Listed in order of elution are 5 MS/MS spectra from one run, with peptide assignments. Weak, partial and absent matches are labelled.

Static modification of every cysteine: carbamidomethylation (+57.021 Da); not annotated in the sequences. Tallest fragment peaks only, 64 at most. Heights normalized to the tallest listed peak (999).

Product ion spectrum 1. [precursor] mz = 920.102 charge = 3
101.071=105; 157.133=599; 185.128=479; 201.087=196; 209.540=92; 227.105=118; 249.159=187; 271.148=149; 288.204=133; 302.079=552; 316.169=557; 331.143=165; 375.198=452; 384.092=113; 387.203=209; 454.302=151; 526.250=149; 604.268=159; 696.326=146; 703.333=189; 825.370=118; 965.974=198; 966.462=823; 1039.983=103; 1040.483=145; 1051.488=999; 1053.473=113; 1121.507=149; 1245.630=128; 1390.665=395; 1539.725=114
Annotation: y3 +ERA 375.198, y5 +ND 604.268, y6 +V 703.333, y9 +PNH 1051.488, y9++ 526.250, y12 +PEI 1390.665, y17++ 966.462, y18++ +M(ox) 1039.983, y19++ +Y 1121.507, b2 +AI 185.128, b3 +M 316.169, b4 +A 387.203, b7 +QYM(ox) 825.370, a2 157.133, int(Q(deam)P) 227.105, int(MAQ) 331.143, Imm-Q 101.071, y18++ 13C 1040.483
Peptide: AIMAQYM(ox)PLDSQ(deam)PEIPNHVNDERA isolated at M+2 [about even, 50%]; AIMAQYM(ox)PLDSQPEIPNHVNDERA isolated at M+3 [about even, 40%]
A deamidated peptide is hard to tell from a heavier isotope of the unmodified one.

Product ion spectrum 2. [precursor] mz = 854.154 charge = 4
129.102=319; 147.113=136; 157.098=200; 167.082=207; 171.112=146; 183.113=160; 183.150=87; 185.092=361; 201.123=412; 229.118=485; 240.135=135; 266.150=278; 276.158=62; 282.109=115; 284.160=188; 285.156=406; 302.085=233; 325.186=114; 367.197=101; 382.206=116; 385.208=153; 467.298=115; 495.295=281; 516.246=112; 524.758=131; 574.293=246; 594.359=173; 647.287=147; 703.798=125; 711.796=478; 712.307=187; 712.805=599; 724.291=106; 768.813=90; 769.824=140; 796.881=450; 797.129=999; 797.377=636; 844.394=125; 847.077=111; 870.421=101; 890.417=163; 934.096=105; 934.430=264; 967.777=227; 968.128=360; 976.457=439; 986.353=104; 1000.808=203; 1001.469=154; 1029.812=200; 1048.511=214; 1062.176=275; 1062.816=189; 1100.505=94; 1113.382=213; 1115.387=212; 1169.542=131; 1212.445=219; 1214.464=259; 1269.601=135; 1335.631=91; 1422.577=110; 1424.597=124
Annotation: y1 +K 147.113, y2 +E 276.158, y9 1048.511, y9++ 524.758, y10++ +V 574.293, y15++ 870.421, y20++ 1169.542, y22++ +TV 1269.601, y23+++ +M 890.417, y24+++ +M 934.096, y25+++ +T 967.777, y26+++ +V 1000.808, y27+++ +S 1029.812, y28+++ +P 1062.176, y28++++ 796.881, y29+++ +D 1100.505, b2 +ID 229.118, b9 976.457, y1-H2O 129.102, y9-NH3++ 516.246, a2 201.123, int(PSV-H2O) 266.150, int(PSV) 284.160, int(PSVT) 385.208, int(PSVTMM) 647.287, y28++++ 13C 797.129, y28++++ 13C2 797.377, y24+++ 13C 934.430
Peptide: IDPSVTMMTVEEKPDVTYNDVGGCKEQIEK isolated at M+1 [almost certain, 99%]

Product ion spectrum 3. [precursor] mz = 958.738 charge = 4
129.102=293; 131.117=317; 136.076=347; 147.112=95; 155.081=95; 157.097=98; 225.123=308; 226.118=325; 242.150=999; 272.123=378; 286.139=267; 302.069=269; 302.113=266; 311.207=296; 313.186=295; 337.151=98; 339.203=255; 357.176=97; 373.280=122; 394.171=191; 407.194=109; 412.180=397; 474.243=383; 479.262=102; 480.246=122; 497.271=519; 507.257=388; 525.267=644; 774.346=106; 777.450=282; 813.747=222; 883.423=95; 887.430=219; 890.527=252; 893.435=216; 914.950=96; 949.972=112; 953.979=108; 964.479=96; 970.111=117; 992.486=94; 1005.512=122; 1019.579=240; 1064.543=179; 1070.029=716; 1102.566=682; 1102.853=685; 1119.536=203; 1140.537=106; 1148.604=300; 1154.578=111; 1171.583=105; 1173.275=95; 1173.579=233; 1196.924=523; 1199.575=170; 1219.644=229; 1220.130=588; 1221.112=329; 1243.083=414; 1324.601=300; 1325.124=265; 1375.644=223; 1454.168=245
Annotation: y1 +K 147.112, y3 +LI 373.280, y7 777.450, y8 +I 890.527, y9 +E 1019.579, y10 +E 1148.604, y11 +A 1219.644, y18++ 1005.512, y31+++ 1173.275, y32+++ +A 1196.924, b2 +IQ 242.150, b3 +A 313.186, y1-H2O 129.102, b2-NH3 225.123, prec-NH3++++ 953.979, int(AGP) 226.118, int(AAE) 272.123, Imm-Y 136.076
Peptide: IQAGPADKPM(ox)IYVEYKGEEKEFAAEEISSMVLIK isolated at M+2 [highly likely, 90%]

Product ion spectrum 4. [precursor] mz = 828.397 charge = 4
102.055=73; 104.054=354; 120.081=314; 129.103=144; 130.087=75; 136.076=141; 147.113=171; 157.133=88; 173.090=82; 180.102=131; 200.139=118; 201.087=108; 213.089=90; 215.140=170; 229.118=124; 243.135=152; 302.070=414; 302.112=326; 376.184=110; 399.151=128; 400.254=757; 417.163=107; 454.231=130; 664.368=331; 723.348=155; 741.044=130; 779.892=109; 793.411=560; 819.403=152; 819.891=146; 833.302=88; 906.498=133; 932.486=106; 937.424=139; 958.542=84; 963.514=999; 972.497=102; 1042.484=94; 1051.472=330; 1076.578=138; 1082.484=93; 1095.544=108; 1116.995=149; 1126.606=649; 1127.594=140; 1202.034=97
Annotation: y1 +K 147.113, y4 +PGV 400.254, y6 +TY 664.368, y7 +E 793.411, y8 +L 906.498, y9 +G 963.514, y10 +L 1076.578, b16++ 937.424, b18++ +ID 1051.472, b19++ +M 1116.995, b21++ +LG 1202.034, y1-H2O 129.103, y1-NH3 130.087, b18-H2O++ 1042.484, int(EI-CO) 215.140, int(ID) 229.118, int(EI) 243.135, Imm-E 102.055, Imm-M 104.054, Imm-F 120.081, Imm-Y 136.076
Peptide: M(ox)KNNAIVCNIGHFDNEIDMLGLETYPGVK isolated at M+2 [highly likely, 85%]

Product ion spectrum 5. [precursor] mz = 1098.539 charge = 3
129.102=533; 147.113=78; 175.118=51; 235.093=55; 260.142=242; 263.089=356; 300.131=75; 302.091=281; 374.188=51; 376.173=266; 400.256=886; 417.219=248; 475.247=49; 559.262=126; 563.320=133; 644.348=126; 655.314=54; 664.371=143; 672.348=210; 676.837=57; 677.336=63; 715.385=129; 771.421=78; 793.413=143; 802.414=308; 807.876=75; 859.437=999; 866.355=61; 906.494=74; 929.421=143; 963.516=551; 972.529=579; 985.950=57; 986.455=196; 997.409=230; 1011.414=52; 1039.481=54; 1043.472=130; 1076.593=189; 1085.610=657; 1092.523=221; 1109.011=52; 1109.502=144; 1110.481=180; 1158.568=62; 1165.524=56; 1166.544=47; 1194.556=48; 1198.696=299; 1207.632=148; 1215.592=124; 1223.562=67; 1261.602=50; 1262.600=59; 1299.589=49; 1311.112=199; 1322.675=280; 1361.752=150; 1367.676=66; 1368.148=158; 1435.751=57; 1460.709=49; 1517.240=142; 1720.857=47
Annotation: y1 +K 147.113, y4 +PGV 400.256, y5 +Y 563.320, y6 +T 664.371, y7 +E 793.413, y8 +L 906.494, y9 +G 963.516, y10 +L 1076.593, y11 +M 1207.632, y12 +D 1322.675, y13 +I 1435.751, y18++ 1039.481, y22++ 1261.602, y23++ +V 1311.112, y24++ +I 1367.676, y27++ +NNA 1517.240, b2 +MK 260.142, b3 +N 374.188, b5 +NA 559.262, b6 +I 672.348, b7 +V 771.421, b10 +CNI 1158.568, b11 +G 1215.592, b12++ +H 676.837, b14++ +FD 807.876, b16++ +NE 929.421, b17++ +I 985.950, b18++ +D 1043.472, b19++ +M 1109.011, b20++ +L 1165.524, y1-H2O 129.102, b6-NH3 655.314, prec-NH3+++ 1092.523, int(NNA) 300.131, b12++ 13C 677.336, b17++ 13C 986.455
Peptide: MKNNAIVCNIGHFDNEIDMLGLETYPGVK isolated at M+1 [almost certain, 99%]

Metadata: The specimen is from Arabidopsis thaliana. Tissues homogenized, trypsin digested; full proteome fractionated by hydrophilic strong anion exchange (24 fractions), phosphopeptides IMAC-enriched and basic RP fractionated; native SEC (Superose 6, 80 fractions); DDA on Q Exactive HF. Conditions of this sample: strain: Columbia-0; genotype: wild type. Digestion enzyme: trypsin. Instrument: Q Exactive HF; fragmentation: HCD.